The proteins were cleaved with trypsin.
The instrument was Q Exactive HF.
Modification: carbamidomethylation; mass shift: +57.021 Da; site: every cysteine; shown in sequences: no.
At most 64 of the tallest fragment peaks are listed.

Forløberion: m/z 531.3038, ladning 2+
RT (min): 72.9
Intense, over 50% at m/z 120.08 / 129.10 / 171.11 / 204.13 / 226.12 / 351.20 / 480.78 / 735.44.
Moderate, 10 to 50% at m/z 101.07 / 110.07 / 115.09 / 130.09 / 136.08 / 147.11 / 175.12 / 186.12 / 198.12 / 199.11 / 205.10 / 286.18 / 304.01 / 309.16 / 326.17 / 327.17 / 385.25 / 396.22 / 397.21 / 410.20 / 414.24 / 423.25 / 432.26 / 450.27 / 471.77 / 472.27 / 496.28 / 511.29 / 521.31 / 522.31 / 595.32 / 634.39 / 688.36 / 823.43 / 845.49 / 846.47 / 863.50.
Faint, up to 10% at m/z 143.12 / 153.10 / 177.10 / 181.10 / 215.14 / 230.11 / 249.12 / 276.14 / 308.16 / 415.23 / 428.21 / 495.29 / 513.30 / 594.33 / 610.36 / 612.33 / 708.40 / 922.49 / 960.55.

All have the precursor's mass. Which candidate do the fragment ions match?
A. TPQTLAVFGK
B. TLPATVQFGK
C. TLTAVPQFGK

Choice A (TPQTLAVFGK).

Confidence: 99%
Fragment matches: 101.07: imm(Q); 120.08: imm(F); 129.10: y1-H2O; 130.09: y1-NH3; 147.11: y1; 171.11: a2; 177.10: internal-FG-CO; 181.10: b2-H2O; 186.12: y2-H2O; 198.12: internal-PQ-CO; 199.11: b2; 204.13: y2; 205.10: internal-FG; 215.14: internal-TL; 226.12: internal-PQ; 230.11: internal-QT; 286.18: internal-TLA; 309.16: b3-H2O; 327.17: b3; 351.20: y3; 385.25: internal-TLAV; 410.20: b4-H2O; 414.24: internal-QTLA; 423.25: y8-H2O(2+); 428.21: b4; 432.26: y8(2+); 450.27: y4; 471.77: y9-H2O(2+); 472.27: y9-NH3(2+); 480.78: y9(2+); 511.29: internal-PQTLA; 521.31: y5; 594.33: b6-H2O; 610.36: internal-PQTLAV; 612.33: b6; 634.39: y6; 735.44: y7; 845.49: y8-H2O; 846.47: y8-NH3; 863.50: y8; 960.55: y9